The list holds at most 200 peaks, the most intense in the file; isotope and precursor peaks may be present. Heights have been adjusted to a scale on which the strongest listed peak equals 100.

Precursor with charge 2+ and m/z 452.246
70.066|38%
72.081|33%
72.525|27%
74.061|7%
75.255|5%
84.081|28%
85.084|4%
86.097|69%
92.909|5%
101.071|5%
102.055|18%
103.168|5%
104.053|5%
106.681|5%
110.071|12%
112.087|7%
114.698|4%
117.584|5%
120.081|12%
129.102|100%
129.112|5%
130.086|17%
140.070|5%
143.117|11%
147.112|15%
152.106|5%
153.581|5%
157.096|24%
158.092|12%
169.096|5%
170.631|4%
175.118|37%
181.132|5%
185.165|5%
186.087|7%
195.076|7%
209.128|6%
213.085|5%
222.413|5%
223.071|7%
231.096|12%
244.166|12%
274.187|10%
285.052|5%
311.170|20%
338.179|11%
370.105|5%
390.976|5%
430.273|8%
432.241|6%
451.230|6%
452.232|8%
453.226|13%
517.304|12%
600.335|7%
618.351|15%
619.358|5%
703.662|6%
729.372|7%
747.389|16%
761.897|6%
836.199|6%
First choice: GVETSGVVR - 99%
PTMs: none
Theoretical neutral mass: 902.4821 Da
Cleavages seen: 6 of 8
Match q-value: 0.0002
Source protein: Segregation and condensation protein B (scpB, A0A0K2G9Y9)
Location: 161-169
Protein's organism: Nitrospira moscoviensis
Measured neutral mass: 902.477 Da
Order taken from the database: G1-V2, G6-V7
Interpreted peaks: imm. V (72.081) | imm. T (74.061) | imm. E (102.055) | imm. R-NH3 (112.087) | a2 (129.102) | imm. R (129.112) | b2 (157.096) | y1-NH3 (158.092) | y1 (175.118) | y2 (274.187) | y4 (430.273) | y5 (517.304) | y6-H2O (600.335) | y6 (618.351) | y6 M+1 (619.358) | b8 (729.372) | y7 (747.389)

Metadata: organism=Nitrospira moscoviensis. The protease used was trypsin. Which instrument? Q Exactive.